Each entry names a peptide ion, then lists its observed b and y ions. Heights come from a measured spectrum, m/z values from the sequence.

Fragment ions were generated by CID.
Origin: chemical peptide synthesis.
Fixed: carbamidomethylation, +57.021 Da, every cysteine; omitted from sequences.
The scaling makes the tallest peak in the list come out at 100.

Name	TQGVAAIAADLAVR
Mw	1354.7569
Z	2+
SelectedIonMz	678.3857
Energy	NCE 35
mz,Relative intensity,label
230.11,12,b2
274.19,10,y2
287.14,11,b3
345.22,10,y3
358.21,12,y7 2+
386.20,19,b4
450.27,2,y9 2+
457.24,9,b5
458.31,15,y4
485.79,2,y10 2+
528.28,12,b6
535.32,3,y11 2+
563.83,7,y12 2+
573.34,28,y5
627.86,4,y13 2+
641.36,35,b7
644.37,52,y6
712.40,16,b8
715.41,100,y7
783.44,12,b9
828.49,59,y8
898.46,8,b10
899.53,56,y9
970.57,90,y10
1011.55,8,b11
1069.64,8,y11
1082.58,11,b12
1126.66,48,y12
1181.65,10,b13

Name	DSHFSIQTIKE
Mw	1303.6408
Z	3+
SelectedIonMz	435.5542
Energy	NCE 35
mz,Relative intensity,label
148.06,9,y1
245.65,5,y4 2+
276.16,9,y2
287.62,5,b5 2+
309.68,41,y5 2+
344.16,41,b6 2+
389.24,32,y3
408.19,95,b7 2+
409.73,27,y7 2+
458.71,18,b8 2+
490.29,100,y4
574.23,23,b5
618.35,41,y5
687.31,27,b6

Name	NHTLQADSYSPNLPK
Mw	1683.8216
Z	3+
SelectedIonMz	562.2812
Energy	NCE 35
mz,Relative intensity,label
244.17,49,y2
252.11,2,b2
284.68,6,y5 2+
297.65,9,b5 2+
328.19,13,y6 2+
357.25,2,y3
390.69,13,b7 2+
409.72,9,y7 2+
434.20,30,b8 2+
453.24,6,y8 2+
466.24,11,b4
471.29,9,y4
510.75,4,y9 2+
515.73,36,b9 2+
546.27,26,y10 2+
568.35,32,y5
594.30,13,b5
610.30,4,y11 2+
655.38,70,y6
664.80,4,b12 2+
665.34,9,b6
666.84,4,y12 2+
721.34,100,b13 2+
769.87,4,b14 2+
780.36,9,b7
785.90,6,y14 2+
818.44,17,y7
867.40,6,b8
905.47,9,y8
1020.50,2,y9
1030.46,4,b9

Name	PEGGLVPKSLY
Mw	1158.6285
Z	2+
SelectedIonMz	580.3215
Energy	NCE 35
mz,Relative intensity,label
182.08,5,y1
227.10,19,b2
284.12,8,b3
295.17,5,y2
341.15,5,b4
382.20,1,y3
410.25,1,y7 2+
433.24,3,b9 2+
438.76,2,y8 2+
454.23,23,b5
467.27,29,y9 2+
489.78,11,b10 2+
510.29,3,y4
553.30,80,b6
607.34,100,y5
650.35,3,b7
706.41,28,y6
778.45,6,b8
819.50,4,y7
865.48,3,b9
876.52,3,y8
933.54,42,y9
978.56,12,b10
1062.58,5,y10

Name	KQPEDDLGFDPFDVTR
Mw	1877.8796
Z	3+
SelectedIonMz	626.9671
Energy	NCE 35
mz,Relative intensity,label
257.16,4,b2
276.17,5,y2
319.17,1,y5 2+
367.70,79,y6 2+
375.24,7,y3
413.70,3,b7 2+
425.21,34,y7 2+
442.21,4,b8 2+
483.26,3,b4
490.26,15,y4
498.74,16,y8 2+
515.75,41,b9 2+
527.25,15,y9 2+
573.26,100,b10 2+
583.80,2,y10 2+
598.28,7,b5
637.33,13,y5
695.32,6,b12 2+
698.82,2,y12 2+
713.31,8,b6
734.38,90,y6
752.83,5,b13 2+
802.37,6,b14 2+
811.87,13,y14 2+
826.39,19,b7
849.41,41,y7
852.89,3,b15 2+
875.90,1,y15 2+
883.42,21,b8
996.48,5,y8
1030.48,12,b9
1053.50,8,y9
1145.51,23,b10

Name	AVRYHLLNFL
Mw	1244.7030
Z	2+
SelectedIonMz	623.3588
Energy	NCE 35
mz,Relative intensity,label
279.17,7,y2
314.17,1,b5 2+
327.21,4,b3
370.71,7,b6 2+
393.21,5,y3
427.26,12,b7 2+
460.26,2,y7 2+
484.28,100,b8 2+
490.28,5,b4
506.30,6,y4
538.31,6,y8 2+
557.81,71,b9 2+
587.84,4,y9 2+
627.34,3,b5
740.42,27,b6
756.44,4,y6
853.50,39,b7
919.50,4,y7
967.55,13,b8
1075.60,2,y8

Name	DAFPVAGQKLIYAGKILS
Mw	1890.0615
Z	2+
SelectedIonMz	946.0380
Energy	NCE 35
mz,Relative intensity,label
334.14,3,b3
431.19,3,b4
460.31,2,y4
517.33,7,y5
530.26,4,b5
570.82,1,b11 2+
588.37,6,y6
601.30,9,b6
658.32,2,b7
681.41,3,y13 2+
687.87,6,b13 2+
716.39,3,b14 2+
730.95,1,y14 2+
751.43,17,y7
779.47,60,y15 2+
780.43,18,b15 2+
786.38,6,b8
836.97,100,b16 2+
853.01,14,y16 2+
864.52,7,y8
888.52,28,y17 2+
893.52,70,b17 2+
914.47,15,b9
977.60,4,y9
1027.56,11,b10
1105.70,6,y10
1140.64,31,b11
1233.76,2,y11
1290.78,13,y12
1303.70,13,b12
1361.82,8,y13
1374.74,13,b13
1431.76,8,b14
1460.88,2,y14
1557.94,6,y15
1559.86,5,b15

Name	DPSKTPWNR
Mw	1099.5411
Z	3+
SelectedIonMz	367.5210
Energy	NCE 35
mz,Relative intensity,label
175.12,1,y1
213.09,16,b2
214.61,1,b4 2+
265.13,3,b5 2+
286.65,19,y4 2+
289.16,9,y2
300.12,15,b3
313.66,3,b6 2+
337.17,4,y5 2+
401.22,9,y6 2+
406.70,4,b7 2+
428.21,3,b4
444.74,100,y7 2+
475.24,7,y3
493.26,10,y8 2+
529.26,6,b5
572.29,8,y4
673.34,3,y5

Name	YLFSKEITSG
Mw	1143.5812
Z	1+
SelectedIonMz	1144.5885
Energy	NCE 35
mz,Relative intensity,label
424.22,3,b3
511.26,6,b4
634.34,4,y6
639.35,13,b5
721.37,10,y7
768.39,42,b6
868.44,11,y8
881.48,100,b7
981.53,1,y9
982.52,59,b8
1069.56,62,b9

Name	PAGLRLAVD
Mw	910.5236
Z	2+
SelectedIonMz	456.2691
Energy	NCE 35
mz,Relative intensity,label
134.04,2,y1
169.10,11,b2
226.12,3,b3
233.11,10,y2
248.16,3,b5 2+
304.15,4,y3
304.70,2,b6 2+
339.20,5,b4
340.22,52,b7 2+
343.71,1,y6 2+
389.75,100,b8 2+
407.74,1,y8 2+
417.23,4,y4
495.30,7,b5
573.34,10,y5
608.39,5,b6
679.42,39,b7
686.42,3,y6
743.44,63,y7
778.49,21,b8
814.48,23,y8